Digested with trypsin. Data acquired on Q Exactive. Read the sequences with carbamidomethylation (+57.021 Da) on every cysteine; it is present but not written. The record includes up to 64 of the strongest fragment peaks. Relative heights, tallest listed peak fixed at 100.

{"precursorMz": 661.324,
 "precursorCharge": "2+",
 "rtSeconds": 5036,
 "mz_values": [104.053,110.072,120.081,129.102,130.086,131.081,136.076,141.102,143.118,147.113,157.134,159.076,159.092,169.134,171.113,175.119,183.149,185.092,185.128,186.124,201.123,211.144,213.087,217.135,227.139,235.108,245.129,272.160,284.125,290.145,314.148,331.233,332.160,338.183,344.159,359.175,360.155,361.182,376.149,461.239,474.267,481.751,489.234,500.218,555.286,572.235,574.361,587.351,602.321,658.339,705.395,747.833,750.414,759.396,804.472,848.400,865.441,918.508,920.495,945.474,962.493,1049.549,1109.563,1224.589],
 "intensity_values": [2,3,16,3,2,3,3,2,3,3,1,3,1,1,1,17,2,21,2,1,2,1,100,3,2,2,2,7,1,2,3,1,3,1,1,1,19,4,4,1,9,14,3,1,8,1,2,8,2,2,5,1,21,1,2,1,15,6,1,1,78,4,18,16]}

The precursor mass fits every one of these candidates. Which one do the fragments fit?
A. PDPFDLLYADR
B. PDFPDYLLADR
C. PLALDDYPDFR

Chosen: B (PDFPDYLLADR).

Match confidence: very high
Peaks accounted for: immonium F at 120.081, immonium Y at 136.076, int(LA-CO) at 157.134, y1 at 175.119, a2 at 185.092, int(LA) at 185.128, b2 at 213.087, int(FP-CO) at 217.135, int(FP) at 245.129, y2 at 290.145, a3 at 332.160, y3-NH3 at 344.159, b3 at 360.155, y3 at 361.182, int(PDY) at 376.149, y4 at 474.267, y8^2 at 481.751, int(PDYL) at 489.234, y9^2 at 555.286, b5 at 572.235, y5 at 587.351, int(PDYLL) at 602.321, y6 at 750.414, y7 at 865.441, y8-NH3 at 945.474, y8 at 962.493, y9 at 1109.563, y10 at 1224.589